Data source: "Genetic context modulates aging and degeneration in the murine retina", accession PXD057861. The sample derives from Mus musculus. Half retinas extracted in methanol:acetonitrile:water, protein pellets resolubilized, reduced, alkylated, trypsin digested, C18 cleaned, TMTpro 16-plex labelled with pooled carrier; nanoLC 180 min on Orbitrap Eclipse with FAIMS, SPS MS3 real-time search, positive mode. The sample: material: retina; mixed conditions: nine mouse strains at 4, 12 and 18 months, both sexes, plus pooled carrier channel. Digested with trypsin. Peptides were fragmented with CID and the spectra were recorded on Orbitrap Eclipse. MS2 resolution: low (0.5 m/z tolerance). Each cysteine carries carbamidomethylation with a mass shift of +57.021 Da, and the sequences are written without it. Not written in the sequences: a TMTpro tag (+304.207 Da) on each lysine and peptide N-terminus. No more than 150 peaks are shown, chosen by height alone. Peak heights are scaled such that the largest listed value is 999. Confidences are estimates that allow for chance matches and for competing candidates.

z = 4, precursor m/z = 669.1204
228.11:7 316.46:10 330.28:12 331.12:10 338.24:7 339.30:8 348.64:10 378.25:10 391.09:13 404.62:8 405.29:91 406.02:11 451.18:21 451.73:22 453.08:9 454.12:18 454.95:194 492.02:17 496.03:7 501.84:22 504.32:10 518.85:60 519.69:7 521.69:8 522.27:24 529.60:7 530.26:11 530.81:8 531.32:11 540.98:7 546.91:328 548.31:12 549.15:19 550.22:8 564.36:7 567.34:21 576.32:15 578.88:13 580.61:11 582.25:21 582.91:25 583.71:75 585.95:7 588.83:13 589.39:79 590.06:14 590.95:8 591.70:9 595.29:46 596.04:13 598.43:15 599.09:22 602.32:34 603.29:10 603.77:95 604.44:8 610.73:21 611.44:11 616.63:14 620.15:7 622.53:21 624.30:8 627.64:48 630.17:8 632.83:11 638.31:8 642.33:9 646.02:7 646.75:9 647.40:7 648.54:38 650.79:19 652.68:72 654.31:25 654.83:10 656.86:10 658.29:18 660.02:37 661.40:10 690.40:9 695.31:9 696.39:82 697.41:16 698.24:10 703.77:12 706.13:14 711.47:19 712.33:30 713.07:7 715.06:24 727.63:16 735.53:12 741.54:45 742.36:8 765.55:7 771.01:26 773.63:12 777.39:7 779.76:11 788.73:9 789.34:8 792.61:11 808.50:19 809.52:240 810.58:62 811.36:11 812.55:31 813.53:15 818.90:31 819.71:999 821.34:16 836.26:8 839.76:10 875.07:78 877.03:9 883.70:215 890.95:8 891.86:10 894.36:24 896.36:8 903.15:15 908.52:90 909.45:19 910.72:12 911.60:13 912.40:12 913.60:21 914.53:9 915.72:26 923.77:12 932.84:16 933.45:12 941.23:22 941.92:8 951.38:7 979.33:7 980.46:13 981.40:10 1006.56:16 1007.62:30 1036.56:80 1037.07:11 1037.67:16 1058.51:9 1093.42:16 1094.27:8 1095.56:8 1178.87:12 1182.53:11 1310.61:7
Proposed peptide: MMELVQPSISGVDLDKFR
Confidence: 99%
Mods: only the fixed ones | Elemental formula: C106[13C]14H199N25[15N]4O34S2 | Matched intensity: 53% | From protein: Secretagogin (Scgn, Q91WD9) | Protein's organism: Mus musculus | Termini: one end was not made by the enzyme
Matched peaks:
405.29	b4^2
454.95	b5^2
546.91	y12^3
567.34	b2
599.09	y7^2
622.53	y14^3
696.39	b3
697.41	b3+i
771.01	y11^2
809.52	b4
810.58	b4+i
819.71	y12^2
883.70	y13^2
908.52	b5
909.45	b5+i
1036.56	b6